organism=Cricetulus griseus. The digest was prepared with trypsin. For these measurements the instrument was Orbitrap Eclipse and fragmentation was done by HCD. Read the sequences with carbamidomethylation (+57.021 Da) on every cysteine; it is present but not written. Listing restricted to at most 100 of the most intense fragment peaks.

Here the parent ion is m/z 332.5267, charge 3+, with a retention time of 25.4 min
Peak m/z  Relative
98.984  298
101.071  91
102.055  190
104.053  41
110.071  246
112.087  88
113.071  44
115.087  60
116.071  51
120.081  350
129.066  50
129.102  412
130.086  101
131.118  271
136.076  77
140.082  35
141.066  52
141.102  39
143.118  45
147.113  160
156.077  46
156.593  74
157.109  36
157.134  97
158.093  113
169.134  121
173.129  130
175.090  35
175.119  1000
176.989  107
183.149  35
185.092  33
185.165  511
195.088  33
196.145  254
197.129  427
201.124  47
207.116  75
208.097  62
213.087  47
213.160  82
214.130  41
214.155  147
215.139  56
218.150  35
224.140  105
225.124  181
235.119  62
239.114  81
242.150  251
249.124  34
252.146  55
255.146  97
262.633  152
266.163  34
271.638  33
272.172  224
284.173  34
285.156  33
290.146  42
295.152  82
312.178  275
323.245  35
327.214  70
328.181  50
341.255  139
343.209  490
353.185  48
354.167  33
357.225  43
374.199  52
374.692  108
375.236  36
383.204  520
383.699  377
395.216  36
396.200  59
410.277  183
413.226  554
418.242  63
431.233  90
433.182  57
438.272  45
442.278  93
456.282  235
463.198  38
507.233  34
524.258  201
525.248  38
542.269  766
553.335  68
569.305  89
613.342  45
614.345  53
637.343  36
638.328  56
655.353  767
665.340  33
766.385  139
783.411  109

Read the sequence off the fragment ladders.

Precursor neutral mass is 994.558 Da (m/z 332.5267, charge state 3+).

y-ion series, C-terminus onward, starting at 19.018 (water plus a proton):
y1 175.119: +156.101 = R
y2 312.178: +137.059 = H
y3 413.226: +101.048 = T
y4 542.269: +129.043 = E
y5 655.353: +113.084 = L/I
y6 783.411: +128.058 = Q
Step from the last y ion to MH+: 212.15 = a gap that could be L/I + V

That gives <212.15>QLETHR; these steps do not settle the rest. Read L as L or I.

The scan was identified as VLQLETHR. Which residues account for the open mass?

VL accounts for the 212.15 gap (calc. 212.152).
Peptide mass: 994.556 Da (calculated).

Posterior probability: 99%
What each peak is: 175.119 -> y1, 655.353 -> y5, 542.269 -> y4, 413.226 -> y3, 383.204 -> y6-H2O++, 185.165 -> a2, 383.699 -> y6-NH3++, 312.178 -> y2, 242.150 -> internal-LQ, 110.071 -> imm H, 524.258 -> y4-H2O, 102.055 -> imm E, 262.633 -> y4-H2O++, 214.155 -> internal-LQ-CO, 766.385 -> y6-NH3, 158.093 -> y1-NH3, 783.411 -> y6, 101.071 -> imm Q, 112.087 -> imm R-NH3, 213.160 -> b2, 295.152 -> y2-NH3, 239.114 -> internal-TH, 207.116 -> y3++, 156.593 -> y2++, 396.200 -> y3-NH3, 638.328 -> y5-NH3, 328.181 -> y5++, 395.216 -> y3-H2O, 157.109 -> y1-H2O, 637.343 -> y5-H2O, 271.638 -> y4++